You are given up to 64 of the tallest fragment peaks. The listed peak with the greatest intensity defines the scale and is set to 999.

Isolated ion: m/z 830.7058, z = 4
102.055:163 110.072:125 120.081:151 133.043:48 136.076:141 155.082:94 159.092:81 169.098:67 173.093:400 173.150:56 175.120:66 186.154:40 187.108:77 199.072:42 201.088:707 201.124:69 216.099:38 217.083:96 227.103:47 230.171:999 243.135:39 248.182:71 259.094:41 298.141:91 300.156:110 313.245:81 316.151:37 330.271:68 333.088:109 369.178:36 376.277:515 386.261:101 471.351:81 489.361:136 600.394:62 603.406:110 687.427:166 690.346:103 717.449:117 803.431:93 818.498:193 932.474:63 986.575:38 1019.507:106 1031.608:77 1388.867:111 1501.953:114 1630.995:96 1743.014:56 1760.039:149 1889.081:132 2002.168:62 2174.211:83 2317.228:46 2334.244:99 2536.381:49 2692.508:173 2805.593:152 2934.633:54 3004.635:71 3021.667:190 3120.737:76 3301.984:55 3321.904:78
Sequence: AEVSELK[+229.1629]C[+57.0215]GDLEEELK[+229.1629]NVTNNLK[+229.1629]
Posterior probability: 99%
Could also be: n/a
Mods: a TMT 6/10/11-plex tag on K7, carbamidomethylation on C8, a TMT 6/10/11-plex tag on K16 and a TMT 6/10/11-plex tag on K23 | Calculated mass: 3318.7950 Da | Precursor error: -0.3 ppm | Intensity explained: 71% | Bond coverage: 16 of 22 | Organism: Homo sapiens | Neutral mass: 3318.794 Da | Stretches of unproven order: A1-E2, S4-K7, G9-D10, N17-V18
Annotated peaks: 230.17 is cleaved tag, 201.09 is b2, 376.28 is y1, 173.09 is a2, 818.50 is y5, 687.43 is internal-SELK[+229.1629], 102.06 is imm. E, 1760.04 is y11, 489.36 is y2, 1889.08 is y12, 717.45 is y4, 1501.95 is y9, 1388.87 is y8, 603.41 is y3, 300.16 is b3, 333.09 is internal-C[+57.0215]GD, 690.35 is internal-K[+229.1629]C[+57.0215]GD, 2334.24 is y16, 217.08 is internal-SE, 1631.00 is y10, 298.14 is internal-EVS-H2O, 2174.21 is y15, 471.35 is y2-H2O, 1031.61 is y7, 187.11 is internal-VS, 201.12 is internal-VT, 169.10 is internal-VS-H2O, 600.39 is internal-ELK[+229.1629], 2002.17 is y13, 1743.01 is y11-NH3, 133.04 is imm. C(cam), 2317.23 is y16-NH3, 199.07 is internal-SE-H2O, 259.09 is internal-EE, 243.14 is internal-EL, 216.10 is internal-TN, 986.58 is b7, 316.15 is internal-EVS, 369.18 is b4-H2O

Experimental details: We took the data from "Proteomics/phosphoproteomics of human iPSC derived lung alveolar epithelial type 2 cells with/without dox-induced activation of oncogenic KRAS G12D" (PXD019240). Organism(s): Homo sapiens. Recorded for this sample: strain: iPSC line with NKX2-1 GFP and SFTPC tdTomato reporters; material: iPSC-derived alveolar epithelial type 2 cells; genotype: doxycycline-inducible KRAS G12D in AAVS1; extract: whole proteome; tmt mix: doxycycline vs vehicle. Proteolysis: trypsin. Run on Q Exactive HF-X. Note that fragments of known charge are reported as if singly charged.